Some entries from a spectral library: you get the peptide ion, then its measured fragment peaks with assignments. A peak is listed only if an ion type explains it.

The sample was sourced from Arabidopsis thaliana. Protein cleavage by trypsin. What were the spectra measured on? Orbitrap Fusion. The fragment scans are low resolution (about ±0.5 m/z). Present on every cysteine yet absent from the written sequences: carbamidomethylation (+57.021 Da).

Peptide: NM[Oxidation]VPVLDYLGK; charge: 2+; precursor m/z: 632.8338
204.24	8	y2
245.01	6	b2-17
262.05	86	b2
300.18	10	y3-17
344.24	7	b3-17
361.15	11	b3
452.78	11	y8^2
480.31	18	y4
595.40	16	y5
708.40	26	y6
709.40	9	y6 iso1
807.56	7	y7
886.52	8	y8-18
904.54	100	y8
905.50	48	y8 iso1
1003.55	18	y9
1004.57	12	y9 iso1
1150.66	9	y10
How sure: firm

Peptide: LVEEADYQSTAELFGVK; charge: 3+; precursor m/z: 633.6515
129.09	13	y1-18
136.03	52	imm. Y
147.15	11	y1
185.14	68	a2
213.16	32	b2
303.21	37	y3
342.14	12	b3
450.26	37	y4
451.17	12	y4 iso1
471.34	16	b4
518.31	14	b9^2
542.22	14	b5
563.34	31	y5
564.30	11	y5 iso1
657.40	50	b6
658.42	25	b6 iso1
692.40	36	y6
693.41	17	y6 iso1
763.48	73	y7
764.51	30	y7 iso1
820.41	19	b7
864.56	36	y8
865.50	16	y8 iso1
951.53	100	y9
952.50	46	y9 iso1
1061.53	16	y10-18
1079.57	14	y10
How sure: firm

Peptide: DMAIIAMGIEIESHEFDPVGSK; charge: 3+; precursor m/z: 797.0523
219.10	43	a2
247.05	100	b2
291.28	19	y3
318.09	88	b3
469.20	22	y5-18
487.25	80	y5
580.26	19	b11^2
602.52	26	y6
615.40	30	b6
673.02	23	y12^2
737.70	39	y13^2
822.63	39	y15^2
878.24	44	y8
888.28	38	y16^2
923.68	89	y17^2
980.33	57	y18^2
1015.51	28	y9
1102.67	45	y10
1103.65	39	y10 iso1
1231.49	34	y11
1344.57	24	y12
1345.60	24	y12 iso1
1473.73	39	y13
How sure: firm

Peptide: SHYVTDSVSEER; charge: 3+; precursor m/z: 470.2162
175.20	13	y1
197.15	7	a2
225.08	30	b2
304.00	36	y2
370.22	5	b3-18
388.10	51	b3
389.23	15	b3 iso1
415.22	6	y3-18
433.15	8	y3
461.80	16	y8^2
487.25	13	b4
520.24	100	y4
521.28	14	y4 iso1
570.35	5	b5-18
619.46	7	y5
703.36	14	b6
706.47	10	y6
772.40	9	b7-18
790.33	14	b7
How sure: firm

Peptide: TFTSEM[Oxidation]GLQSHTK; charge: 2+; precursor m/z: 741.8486
147.13	27	y1
221.25	100	a2
231.05	25	b2-18 or y2-17
249.18	43	b2
472.21	42	y4
548.25	40	b5-18
567.34	33	y10^2
617.84	32	y11^2
713.48	42	y6
732.73	30	precursor-18^2
770.38	87	y7 or b7
917.50	25	y8
1133.54	34	y10
1234.54	48	y11
How sure: firm

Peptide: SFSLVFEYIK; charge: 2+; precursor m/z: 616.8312
120.18	4	imm. F
129.04	2	y1-18
130.10	4	y1-17
136.16	3	imm. Y
147.12	8	y1
207.08	100	a2
235.09	27	b2
260.14	10	y2
304.11	24	b3-18
322.06	16	b3
417.21	8	b4-18
423.28	18	y3
424.33	4	y3 iso1
435.35	3	b4
552.27	14	y4
553.27	6	y4 iso1
699.34	41	y5
700.28	12	y5 iso1
798.44	43	y6
799.43	15	y6 iso1
911.50	19	y7
912.59	6	y7 iso1
980.54	3	y8-18
998.54	61	y8
999.57	28	y8 iso1
How sure: firm